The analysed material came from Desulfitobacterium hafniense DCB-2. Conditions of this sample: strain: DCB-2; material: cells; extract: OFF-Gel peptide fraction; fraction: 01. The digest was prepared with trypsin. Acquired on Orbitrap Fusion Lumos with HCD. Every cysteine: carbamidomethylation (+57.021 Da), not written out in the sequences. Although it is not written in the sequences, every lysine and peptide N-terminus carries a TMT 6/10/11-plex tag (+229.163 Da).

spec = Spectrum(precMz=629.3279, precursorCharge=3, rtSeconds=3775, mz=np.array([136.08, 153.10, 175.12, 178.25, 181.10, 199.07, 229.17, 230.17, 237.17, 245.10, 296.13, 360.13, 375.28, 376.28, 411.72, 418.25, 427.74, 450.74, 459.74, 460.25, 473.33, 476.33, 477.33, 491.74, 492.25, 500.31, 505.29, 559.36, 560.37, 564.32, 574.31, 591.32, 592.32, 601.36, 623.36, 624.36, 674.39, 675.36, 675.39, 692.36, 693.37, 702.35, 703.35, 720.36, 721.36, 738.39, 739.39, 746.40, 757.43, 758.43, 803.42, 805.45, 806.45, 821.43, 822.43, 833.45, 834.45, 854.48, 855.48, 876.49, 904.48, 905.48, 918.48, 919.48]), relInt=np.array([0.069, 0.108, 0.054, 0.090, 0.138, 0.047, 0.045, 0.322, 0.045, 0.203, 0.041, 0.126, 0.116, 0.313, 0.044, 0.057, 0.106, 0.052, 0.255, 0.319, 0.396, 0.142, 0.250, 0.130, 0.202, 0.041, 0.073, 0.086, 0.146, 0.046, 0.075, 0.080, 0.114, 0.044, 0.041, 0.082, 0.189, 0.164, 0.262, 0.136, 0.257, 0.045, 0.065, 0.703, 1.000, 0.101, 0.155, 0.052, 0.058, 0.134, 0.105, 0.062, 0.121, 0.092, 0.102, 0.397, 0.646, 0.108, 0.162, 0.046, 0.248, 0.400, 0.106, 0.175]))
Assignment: GVSSDAGSSGTYDPK
Confidence: 0.90
Mods: only the fixed ones
Chemical formula: C74[13C]8H130N18[15N]2O30
Mass error: +7.8 ppm
Intensity explained: 14%
Bond coverage: 5 of 14
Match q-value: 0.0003
Protein: LPXTG-motif cell wall anchor domain protein (Dhaf_4303, B8FUN8)
Protein positions: 546-560
Organism: Desulfitobacterium hafniense
Peak annotations:
- 136.08: Y immonium
- 230.17: tag ion
- 237.17: y2^2
- 376.28: y1
- 473.33: y2
- 675.36: b5
- 746.40: b6
- 803.42: b7